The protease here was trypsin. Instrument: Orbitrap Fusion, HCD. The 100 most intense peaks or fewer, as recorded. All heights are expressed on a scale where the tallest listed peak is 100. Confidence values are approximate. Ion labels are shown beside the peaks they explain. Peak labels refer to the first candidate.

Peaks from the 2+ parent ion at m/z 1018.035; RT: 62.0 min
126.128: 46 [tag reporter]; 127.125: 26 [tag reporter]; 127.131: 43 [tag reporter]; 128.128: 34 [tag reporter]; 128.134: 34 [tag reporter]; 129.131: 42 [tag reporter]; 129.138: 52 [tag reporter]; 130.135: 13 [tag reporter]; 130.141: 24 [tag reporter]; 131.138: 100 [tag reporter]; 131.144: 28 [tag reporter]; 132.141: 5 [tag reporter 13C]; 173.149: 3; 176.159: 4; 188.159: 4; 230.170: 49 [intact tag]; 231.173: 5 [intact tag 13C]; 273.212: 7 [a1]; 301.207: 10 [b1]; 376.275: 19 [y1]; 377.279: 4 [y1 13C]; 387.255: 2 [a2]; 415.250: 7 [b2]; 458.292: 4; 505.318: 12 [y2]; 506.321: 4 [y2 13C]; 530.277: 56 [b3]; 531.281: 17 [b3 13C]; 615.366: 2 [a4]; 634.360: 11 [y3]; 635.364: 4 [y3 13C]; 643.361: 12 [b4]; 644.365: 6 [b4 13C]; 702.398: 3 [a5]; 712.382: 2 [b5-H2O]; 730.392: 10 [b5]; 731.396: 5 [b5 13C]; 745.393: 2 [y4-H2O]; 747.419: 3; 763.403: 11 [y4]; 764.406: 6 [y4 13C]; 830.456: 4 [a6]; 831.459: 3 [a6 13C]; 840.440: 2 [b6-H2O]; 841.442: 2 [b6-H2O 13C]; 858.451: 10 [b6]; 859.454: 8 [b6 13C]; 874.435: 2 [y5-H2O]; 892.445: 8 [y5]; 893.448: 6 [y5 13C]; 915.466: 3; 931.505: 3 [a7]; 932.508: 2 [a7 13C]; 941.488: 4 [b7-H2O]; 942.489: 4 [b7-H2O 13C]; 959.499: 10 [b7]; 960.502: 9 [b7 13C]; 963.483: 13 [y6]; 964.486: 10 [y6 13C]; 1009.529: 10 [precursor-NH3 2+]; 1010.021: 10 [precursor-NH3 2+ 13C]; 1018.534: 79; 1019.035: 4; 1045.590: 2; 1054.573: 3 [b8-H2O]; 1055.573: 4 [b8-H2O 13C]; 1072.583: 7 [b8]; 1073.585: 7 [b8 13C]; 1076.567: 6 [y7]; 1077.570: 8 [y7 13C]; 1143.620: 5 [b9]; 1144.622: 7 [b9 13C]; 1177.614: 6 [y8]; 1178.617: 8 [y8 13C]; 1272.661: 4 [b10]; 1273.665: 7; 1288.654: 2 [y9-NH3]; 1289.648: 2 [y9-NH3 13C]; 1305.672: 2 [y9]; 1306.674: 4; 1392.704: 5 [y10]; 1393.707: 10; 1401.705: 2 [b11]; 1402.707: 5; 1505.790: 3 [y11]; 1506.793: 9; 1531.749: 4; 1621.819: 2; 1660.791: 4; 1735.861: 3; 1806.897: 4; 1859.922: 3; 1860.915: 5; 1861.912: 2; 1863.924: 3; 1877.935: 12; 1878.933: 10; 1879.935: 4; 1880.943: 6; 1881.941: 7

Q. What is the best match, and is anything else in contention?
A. {"[+229.1629]-ANDLSQTLAEEEEK[+229.1629]": "99%"}

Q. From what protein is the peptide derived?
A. Myosin heavy chain, non-muscle (zip, Q99323), residues 1092 to 1105 (not unique: other genes encoding it, 1).